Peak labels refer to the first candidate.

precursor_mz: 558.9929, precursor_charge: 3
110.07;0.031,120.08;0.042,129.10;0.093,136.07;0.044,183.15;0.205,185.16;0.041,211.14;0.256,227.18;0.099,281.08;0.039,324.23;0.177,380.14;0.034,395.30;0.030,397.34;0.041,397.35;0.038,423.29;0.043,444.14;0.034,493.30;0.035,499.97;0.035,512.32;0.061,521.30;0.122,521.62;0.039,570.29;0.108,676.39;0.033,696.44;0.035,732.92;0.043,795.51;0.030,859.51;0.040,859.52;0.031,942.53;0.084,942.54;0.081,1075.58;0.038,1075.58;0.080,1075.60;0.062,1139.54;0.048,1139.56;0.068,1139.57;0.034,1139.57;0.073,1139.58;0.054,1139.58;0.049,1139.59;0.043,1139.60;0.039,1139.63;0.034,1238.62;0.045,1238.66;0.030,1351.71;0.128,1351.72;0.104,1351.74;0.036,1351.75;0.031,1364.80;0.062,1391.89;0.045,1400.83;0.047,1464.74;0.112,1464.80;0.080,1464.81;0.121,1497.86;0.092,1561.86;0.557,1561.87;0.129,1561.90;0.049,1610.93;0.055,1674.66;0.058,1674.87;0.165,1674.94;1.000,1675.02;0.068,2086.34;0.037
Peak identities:
281.08  y2
444.14  y3
1139.58  y10
570.29  y10(2+)
1238.66  y11
1351.74  y12
676.39  y12(2+)
1464.81  y13
732.92  y13(2+)
1561.87  y14
211.14  b2
324.23  b3
380.14  y3-64
1075.58  y10-64
1400.83  y13-64
1497.86  y14-64
183.15  a2
1674.94  p
512.32  internal PSAKK
Proposed peptides:
- LPILVPSAKKAIYM(ox)D - almost certain
Mods: oxidation on M14
Theoretical neutral mass: 1673.9426 Da
Precursor mass error: +8.5 ppm
Bonds covered: 7 of 14
Measured neutral mass: 1673.957 Da

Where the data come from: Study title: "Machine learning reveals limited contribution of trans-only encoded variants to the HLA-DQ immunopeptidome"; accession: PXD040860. The specimen is from Homo sapiens. Sample details: run type: fraction series; strain: IHW09061; material: HLA-homozygous B lymphoblastoid cells; medium: RPMI with 15% fetal bovine serum and sodium pyruvate; extract: HLA-DQ-bound peptides (SPVL3 antibody affinity eluate); fraction: RP-HPLC fraction 22. Note that the peptides were measured with no protease digestion. Instrument of acquisition: TripleTOF 5600.